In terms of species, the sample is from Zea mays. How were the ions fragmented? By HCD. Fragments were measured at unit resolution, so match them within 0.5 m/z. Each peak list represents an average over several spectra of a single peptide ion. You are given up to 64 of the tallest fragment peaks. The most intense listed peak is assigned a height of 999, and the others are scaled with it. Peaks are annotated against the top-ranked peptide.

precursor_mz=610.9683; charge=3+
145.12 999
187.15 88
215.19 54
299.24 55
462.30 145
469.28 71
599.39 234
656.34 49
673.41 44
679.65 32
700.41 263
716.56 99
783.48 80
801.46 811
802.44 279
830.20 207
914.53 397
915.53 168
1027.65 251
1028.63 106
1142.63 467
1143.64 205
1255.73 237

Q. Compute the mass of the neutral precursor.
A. 1829.883 Da, i.e. (m/z − 1.00728) × 3.

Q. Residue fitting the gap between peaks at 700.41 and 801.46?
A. They sit 101.05 apart, and that matches threonine (T) (residue mass 101.05).

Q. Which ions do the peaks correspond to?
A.
* 462.30 = y4+
* 599.39 = y5+ +H
* 700.41 = y6+ +T
* 801.46 = y7+ +T
* 914.53 = y8+ +I
* 1027.65 = y9+ +L
* 1142.63 = y10+ +D
* 1255.73 = y11+ +L
* 830.20 = y15++
* 783.48 = y7-H2O+
* 299.24 = b4-H2O+
* 145.12 = a2+
* 802.44 = y7+ isotope
* 915.53 = y8+ isotope
* 1028.63 = y9+ isotope
* 1143.64 = y10+ isotope

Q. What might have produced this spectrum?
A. TASGQMLDLITTHEGEK (99%)

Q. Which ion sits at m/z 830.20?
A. At m/z 830.20 the ion is y15++, which denotes the last 15 residues (SGQMLDLITTHEGEK), charge 2+.

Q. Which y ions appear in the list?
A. y4, y5, y6, y7, y8, y9, y10, y11 and y15.